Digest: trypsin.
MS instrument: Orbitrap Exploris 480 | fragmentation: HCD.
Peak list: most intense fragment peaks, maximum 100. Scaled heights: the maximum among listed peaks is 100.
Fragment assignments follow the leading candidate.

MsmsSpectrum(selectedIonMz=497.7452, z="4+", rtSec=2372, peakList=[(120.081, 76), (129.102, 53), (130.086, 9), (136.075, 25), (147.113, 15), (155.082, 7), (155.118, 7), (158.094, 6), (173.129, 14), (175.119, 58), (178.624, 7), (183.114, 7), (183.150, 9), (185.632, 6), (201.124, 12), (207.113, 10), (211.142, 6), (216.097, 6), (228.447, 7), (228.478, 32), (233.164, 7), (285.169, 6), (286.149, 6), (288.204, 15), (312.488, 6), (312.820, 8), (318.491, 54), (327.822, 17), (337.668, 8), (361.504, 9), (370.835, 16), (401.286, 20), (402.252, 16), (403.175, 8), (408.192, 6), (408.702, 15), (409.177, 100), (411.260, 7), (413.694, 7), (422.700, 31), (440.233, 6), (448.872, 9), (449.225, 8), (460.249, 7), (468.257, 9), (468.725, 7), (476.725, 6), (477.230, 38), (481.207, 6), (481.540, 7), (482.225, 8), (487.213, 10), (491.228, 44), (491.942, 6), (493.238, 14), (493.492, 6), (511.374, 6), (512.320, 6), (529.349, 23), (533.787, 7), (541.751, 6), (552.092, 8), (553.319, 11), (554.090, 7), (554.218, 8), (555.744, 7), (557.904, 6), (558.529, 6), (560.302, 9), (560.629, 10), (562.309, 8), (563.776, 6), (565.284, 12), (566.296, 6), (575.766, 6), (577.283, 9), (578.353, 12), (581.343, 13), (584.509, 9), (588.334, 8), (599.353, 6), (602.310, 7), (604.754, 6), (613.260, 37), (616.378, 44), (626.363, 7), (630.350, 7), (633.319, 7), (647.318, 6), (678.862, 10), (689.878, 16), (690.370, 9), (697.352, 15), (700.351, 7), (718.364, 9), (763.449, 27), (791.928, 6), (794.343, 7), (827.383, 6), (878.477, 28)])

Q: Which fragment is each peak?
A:
409.177 b10(3+)
120.081 F immonium
175.119 y1
616.378 y5
491.228 b8(2+)
613.260 b10(2+)
422.700 b7(2+)
878.477 y7
763.449 y6
529.349 y4
401.286 y3
327.822 b8(3+)
370.835 b9(3+)
288.204 y2
493.238 p-H2O(4+)
487.213 b12(3+)
482.225 b8-H2O(2+)
794.343 b13(2+)
413.694 b7-H2O(2+)
555.744 b9(2+)
493.492 p-NH3(4+)
286.149 b4(2+)
158.094 y1-NH3
216.097 int. SQ
599.353 y5-NH3
512.320 y4-NH3
604.754 b10-NH3(2+)
563.776 y9-H2O(2+)

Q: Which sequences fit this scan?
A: RREEEGSHEDFSQLLR - 0.99

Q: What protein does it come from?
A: Isoform 2 of Nesprin-3 (SYNE3, Q6ZMZ3-2), residues 791 to 806.

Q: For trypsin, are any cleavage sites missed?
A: Yes: after R1 and R2 (2 in all).

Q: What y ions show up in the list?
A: y1, y2, y3, y4, y5, y6 and y7.